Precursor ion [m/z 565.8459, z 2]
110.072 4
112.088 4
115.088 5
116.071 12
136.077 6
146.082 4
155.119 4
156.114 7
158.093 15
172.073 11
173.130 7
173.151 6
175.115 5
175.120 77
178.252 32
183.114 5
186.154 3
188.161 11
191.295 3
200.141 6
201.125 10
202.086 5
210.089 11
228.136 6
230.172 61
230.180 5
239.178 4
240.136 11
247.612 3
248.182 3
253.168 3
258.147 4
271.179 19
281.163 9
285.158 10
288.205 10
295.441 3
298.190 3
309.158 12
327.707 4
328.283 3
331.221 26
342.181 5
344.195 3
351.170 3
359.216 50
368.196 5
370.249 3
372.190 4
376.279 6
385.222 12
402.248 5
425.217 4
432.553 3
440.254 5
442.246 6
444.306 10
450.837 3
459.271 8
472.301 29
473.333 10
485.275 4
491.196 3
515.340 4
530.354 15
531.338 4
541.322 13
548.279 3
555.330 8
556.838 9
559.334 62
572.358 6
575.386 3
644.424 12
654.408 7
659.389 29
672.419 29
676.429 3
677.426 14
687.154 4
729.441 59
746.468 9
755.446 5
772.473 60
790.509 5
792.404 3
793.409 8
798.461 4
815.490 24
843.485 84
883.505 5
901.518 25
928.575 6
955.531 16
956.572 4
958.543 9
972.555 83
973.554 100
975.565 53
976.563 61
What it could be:
- (tmt)-EISLGNIR (0.99)
Modifications: a TMT 6/10/11-plex tag on the N-terminus; Formula: C46[13C]4H88N13[15N]O15; Theoretical neutral mass: 1129.6658 Da; Intensity explained: 56%; Source protein: CRISPR-associated exonuclease Cas4 (Dhaf_3932, B8FSF9); Measured neutral mass: 1129.677 Da; Order not fixed by the main ion series: none
Peak annotations: 112.088 immonium R-17; 158.093 y1-17; 172.073 GN internal; 173.130 IS-28 internal; 175.120 y1; 183.114 IS-18 internal; 200.141 NI-28 internal; 201.125 IS internal; 228.136 NI internal; 230.172 whole tag; 240.136 SLG-18 internal; 258.147 SLG internal; 271.179 y2-17; 285.158 LGN internal; 288.205 y2; 331.221 a1; 359.216 b1; 372.190 SLGN internal; 385.222 y3-17; 402.248 y3; 442.246 y4-17; 444.306 a2; 459.271 y4; 472.301 b2; 531.338 a3; 541.322 b3-18; 555.330 y5-17; 556.838 p-18(2+); 559.334 b3; 572.358 y5; 644.424 a4; 654.408 b4-18; 659.389 y6; 672.419 b4; 729.441 b5; 755.446 y7-17; 772.473 y7; 815.490 a6; 843.485 b6; 928.575 a7; 956.572 b7

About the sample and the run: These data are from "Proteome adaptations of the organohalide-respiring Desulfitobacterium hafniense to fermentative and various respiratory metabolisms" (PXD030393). Sample source (organism): Desulfitobacterium hafniense DCB-2. The proteins underwent trypsin digestion. Fragmentation by HCD; spectra measured on Orbitrap Fusion Lumos.